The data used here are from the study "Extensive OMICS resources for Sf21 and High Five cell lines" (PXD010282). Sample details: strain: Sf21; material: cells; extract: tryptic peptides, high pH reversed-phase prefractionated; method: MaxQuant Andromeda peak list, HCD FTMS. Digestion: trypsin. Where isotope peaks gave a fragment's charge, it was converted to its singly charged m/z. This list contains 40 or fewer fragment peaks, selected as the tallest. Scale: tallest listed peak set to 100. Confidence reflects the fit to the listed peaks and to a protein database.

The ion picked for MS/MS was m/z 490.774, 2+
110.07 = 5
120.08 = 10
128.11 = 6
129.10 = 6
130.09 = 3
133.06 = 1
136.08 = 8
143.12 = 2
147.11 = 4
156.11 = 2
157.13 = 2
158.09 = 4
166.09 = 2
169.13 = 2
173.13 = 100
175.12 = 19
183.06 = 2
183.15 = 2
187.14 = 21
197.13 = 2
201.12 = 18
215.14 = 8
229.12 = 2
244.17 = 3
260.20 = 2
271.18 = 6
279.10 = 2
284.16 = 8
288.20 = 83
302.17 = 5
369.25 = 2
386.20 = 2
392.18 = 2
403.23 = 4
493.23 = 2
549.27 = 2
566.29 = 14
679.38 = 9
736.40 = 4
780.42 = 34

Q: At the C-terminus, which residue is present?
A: Arginine, R.

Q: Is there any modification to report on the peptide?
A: No modifications to list.

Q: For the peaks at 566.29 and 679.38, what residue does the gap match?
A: A difference of 113.09 is observed; it matches leucine or isoleucine (L/I), residue mass 113.08.

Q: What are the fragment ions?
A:
y1 +R: 175.12
y2 +I: 288.20
y3 +D: 403.23
y4 +Y: 566.29
y5 +L: 679.38
y6 +T: 780.42
b2 +SI: 201.12
b3 +T: 302.17
y1-NH3: 158.09
y2-NH3: 271.18
y3-NH3: 386.20
y4-NH3: 549.27
b3-H2O: 284.16
a2: 173.13
int IT-CO: 187.14
int IT-H2O: 197.13
int IT: 215.14
int DI: 229.12
int YD: 279.10
int LYD: 392.18
int TLYD: 493.23
imm(Y): 136.08

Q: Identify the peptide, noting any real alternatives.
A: SITLYDIR (confident, 99%)